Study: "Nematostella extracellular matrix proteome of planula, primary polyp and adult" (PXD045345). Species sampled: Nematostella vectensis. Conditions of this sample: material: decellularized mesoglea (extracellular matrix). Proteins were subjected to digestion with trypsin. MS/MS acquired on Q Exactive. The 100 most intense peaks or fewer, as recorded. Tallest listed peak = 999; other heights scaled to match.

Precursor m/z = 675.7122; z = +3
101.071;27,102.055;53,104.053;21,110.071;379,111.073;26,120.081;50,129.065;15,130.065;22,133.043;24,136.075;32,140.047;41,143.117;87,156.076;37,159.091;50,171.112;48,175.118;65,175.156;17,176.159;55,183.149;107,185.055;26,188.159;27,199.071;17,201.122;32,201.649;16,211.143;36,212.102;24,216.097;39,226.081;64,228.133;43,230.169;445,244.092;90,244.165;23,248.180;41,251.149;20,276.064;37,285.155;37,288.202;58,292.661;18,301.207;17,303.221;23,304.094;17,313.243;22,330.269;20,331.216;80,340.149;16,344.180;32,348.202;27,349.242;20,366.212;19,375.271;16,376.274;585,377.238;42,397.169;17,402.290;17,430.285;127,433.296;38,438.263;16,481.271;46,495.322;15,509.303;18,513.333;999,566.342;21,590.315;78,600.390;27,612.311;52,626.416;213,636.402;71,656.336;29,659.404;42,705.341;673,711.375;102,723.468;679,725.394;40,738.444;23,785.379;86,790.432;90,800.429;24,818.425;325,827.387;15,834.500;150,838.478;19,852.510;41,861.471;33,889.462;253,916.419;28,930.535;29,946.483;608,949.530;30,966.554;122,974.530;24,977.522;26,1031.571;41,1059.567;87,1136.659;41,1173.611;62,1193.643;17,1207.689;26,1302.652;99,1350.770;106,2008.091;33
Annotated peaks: [(376.274, "y1"), (513.333, "y2"), (626.416, "y3"), (723.468, "y4"), (852.510, "y5"), (966.554, "y6"), (1136.659, "y8"), (1207.689, "y9"), (331.216, "b1"), (430.285, "b2"), (590.315, "b3"), (705.341, "b4"), (818.425, "b5"), (889.462, "b6"), (946.483, "b7"), (1059.567, "b8"), (1173.611, "b9"), (1302.652, "b10"), (495.322, "y2-H2O"), (834.500, "y5-H2O"), (949.530, "y6-NH3"), (303.221, "a1"), (402.290, "a2"), (790.432, "a5"), (861.471, "a6"), (1031.571, "a8"), (101.071, "int(AG-CO)"), (129.065, "int(AG)"), (143.117, "int(GI-CO)"), (171.112, "int(GI)"), (183.149, "int(PL-CO)"), (211.143, "int(PL)"), (216.097, "int(NE-CO)"), (226.081, "int(NE-H2O)"), (228.133, "int(IN)"), (244.092, "int(NE)"), (251.149, "int(LH)"), (276.064, "int(C(cam)D)"), (285.155, "int(GIN)"), (348.202, "int(PLH)"), (102.055, "imm E"), (110.071, "imm H"), (133.043, "imm C(cam)"), (230.169, "cleaved tag"), (111.073, "imm H 13C")]
Rank 1: (tmt)-TVC(cam)DIAGINEPLHK(tmt)
Probability correct: 99%
Formula: C83[13C]8H151N21[15N]2O26S
Calculated monoisotopic mass: 2024.1130 Da
Precursor error: +0.9 ppm
Explained intensity: 79%
Protein match: Angiotensin-converting enzyme (NEMVEDRAFT_v1g190941, A7SKY7)
Location: 407-420
Protein's organism: Nematostella vectensis
Measured neutral mass: 2024.115 Da
Stretches of unproven order: none